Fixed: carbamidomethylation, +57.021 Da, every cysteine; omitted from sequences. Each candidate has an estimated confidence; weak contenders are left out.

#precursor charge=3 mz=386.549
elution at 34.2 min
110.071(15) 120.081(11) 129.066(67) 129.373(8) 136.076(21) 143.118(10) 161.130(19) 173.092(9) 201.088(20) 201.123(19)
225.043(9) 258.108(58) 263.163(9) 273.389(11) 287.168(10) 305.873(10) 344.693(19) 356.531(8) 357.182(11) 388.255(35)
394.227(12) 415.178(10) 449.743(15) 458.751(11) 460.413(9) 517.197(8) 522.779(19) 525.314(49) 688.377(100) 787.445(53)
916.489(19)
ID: no reliable match
Observed mass: 1156.625 Da

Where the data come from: The sample analysed here came from Homo sapiens. Sample conditions: material: laser-microdissected kidney biopsy tissue (FFPE); clinical group: idiopathic nephrotic syndrome. Proteins were proteolysed with trypsin. Instrument used: Orbitrap Exploris 480. Fragmentation used: HCD.